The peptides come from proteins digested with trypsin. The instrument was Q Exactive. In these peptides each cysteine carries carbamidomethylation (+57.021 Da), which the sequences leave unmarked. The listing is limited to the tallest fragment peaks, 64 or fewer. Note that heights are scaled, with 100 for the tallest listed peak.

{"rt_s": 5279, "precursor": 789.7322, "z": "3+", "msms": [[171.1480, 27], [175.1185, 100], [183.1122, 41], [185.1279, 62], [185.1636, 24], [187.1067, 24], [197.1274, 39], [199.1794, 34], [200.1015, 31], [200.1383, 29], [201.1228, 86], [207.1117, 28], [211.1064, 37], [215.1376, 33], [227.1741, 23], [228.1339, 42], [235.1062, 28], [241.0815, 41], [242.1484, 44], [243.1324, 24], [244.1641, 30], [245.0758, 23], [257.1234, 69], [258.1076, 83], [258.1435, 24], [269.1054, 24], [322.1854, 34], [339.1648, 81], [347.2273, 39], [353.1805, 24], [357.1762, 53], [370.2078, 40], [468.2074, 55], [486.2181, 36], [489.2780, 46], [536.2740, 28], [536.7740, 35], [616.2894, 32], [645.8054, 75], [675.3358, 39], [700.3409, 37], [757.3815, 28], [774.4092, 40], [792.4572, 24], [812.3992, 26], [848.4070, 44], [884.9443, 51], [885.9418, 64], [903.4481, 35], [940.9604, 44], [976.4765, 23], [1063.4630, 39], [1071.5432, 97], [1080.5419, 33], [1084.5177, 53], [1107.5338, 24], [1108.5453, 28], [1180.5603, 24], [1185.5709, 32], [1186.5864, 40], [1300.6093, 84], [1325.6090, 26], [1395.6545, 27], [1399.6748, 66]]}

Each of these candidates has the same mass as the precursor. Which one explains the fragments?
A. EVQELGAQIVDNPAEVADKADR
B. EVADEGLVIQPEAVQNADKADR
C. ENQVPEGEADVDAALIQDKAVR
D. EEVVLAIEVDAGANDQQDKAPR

EVQELGAQIVDNPAEVADKADR, candidate A. b and y ions that find a matching peak: 14 for A, 3 for B, 1 for C and 1 for D.

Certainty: 99%
What each peak is:
m/z 175.1185: y1+
m/z 489.2780: y4+
m/z 675.3358: y6+
m/z 774.4092: y7+
m/z 903.4481: y8+
m/z 1071.5432: y10+
m/z 536.2740: y10++
m/z 1185.5709: y11+
m/z 1300.6093: y12+
m/z 1399.6748: y13+
m/z 700.3409: y13++
m/z 884.9443: y17++
m/z 357.1762: b3+
m/z 486.2181: b4+
m/z 757.3815: y7-NH3+
m/z 812.3992: y15-NH3++
m/z 211.1064: b2-H2O+
m/z 339.1648: b3-H2O+
m/z 468.2074: b4-H2O+
m/z 201.1228: a2+
m/z 242.1484: int LGA
m/z 257.1234: int GAQ
m/z 370.2078: int LGAQ
m/z 536.7740: y10++ iso1